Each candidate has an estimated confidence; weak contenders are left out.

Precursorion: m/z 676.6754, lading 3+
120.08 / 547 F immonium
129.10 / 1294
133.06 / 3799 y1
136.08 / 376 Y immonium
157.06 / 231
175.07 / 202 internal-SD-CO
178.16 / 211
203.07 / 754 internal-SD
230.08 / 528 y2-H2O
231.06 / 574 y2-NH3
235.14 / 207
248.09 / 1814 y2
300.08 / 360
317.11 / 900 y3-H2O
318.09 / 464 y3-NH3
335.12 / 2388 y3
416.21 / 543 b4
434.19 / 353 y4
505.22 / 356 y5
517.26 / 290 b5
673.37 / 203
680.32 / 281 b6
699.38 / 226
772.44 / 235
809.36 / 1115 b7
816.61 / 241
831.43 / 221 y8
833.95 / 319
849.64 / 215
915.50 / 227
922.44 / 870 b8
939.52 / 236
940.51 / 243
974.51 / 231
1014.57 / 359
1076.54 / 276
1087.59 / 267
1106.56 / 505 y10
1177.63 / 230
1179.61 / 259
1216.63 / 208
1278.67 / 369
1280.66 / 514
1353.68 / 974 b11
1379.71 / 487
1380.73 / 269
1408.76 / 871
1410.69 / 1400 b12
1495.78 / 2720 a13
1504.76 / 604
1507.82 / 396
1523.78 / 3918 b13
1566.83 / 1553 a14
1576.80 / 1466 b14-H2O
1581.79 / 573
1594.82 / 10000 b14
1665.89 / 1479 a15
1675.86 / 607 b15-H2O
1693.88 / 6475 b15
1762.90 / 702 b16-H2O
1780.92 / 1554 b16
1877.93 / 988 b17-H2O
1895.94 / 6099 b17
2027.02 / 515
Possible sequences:
- DAKTTYEIFQRGLAVSDN [near certain, 99%]
Molecular formula: C88H138N24O31 | Theoretical neutral mass: 2026.9960 Da | Precursor error: +4.1 ppm | Matched intensity: 84% | Protein: Long-chain-fatty-acid--CoA ligase (ACSL5, A0AAA9U1A1) | Protein positions: 106-123 | Protein's organism: Bos taurus | Residues the ladder does not order: D1-T4, F9-Q10

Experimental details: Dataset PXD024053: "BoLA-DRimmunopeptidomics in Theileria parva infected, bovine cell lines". Species of origin: Bos taurus. The workflow contained no protease digestion step.